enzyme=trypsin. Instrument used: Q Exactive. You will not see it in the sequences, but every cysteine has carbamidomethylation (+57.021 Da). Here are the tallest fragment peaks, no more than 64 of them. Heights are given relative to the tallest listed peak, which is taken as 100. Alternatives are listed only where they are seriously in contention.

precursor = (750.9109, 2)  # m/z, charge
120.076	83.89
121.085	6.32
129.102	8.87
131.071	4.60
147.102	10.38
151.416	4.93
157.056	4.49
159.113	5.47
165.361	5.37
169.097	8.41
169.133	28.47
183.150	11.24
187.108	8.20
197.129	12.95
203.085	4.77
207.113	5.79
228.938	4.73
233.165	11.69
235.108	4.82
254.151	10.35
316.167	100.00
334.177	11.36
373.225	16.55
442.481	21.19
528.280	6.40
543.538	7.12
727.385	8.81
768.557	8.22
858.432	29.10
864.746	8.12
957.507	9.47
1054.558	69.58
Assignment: VSFLPVGFTTAAYK
Est. probability: 0.90
Molecular formula: C73H109N15O19; Calculated monoisotopic mass: 1499.8024 Da; Error: +3.2 ppm; Explained intensity: 58%; Bonds covered: 5 of 13; Protein match: ABC transmembrane type-1 domain-containing protein (HMPREF9195_01647, A0AA87NSG1); Measured neutral mass: 1499.807 Da
Peaks accounted for: {"858.432": "y(8)", "957.507": "y(9)", "1054.558": "y(10)", "187.108": "b(2)", "334.177": "b(3)", "129.102": "y(1)-H2O", "169.097": "b(2)-H2O", "316.167": "b(3)-H2O", "159.113": "a(2)", "169.133": "internal-PV-CO", "197.129": "internal-PV", "207.113": "internal-SF-CO", "235.108": "internal-SF", "254.151": "internal-PVG"}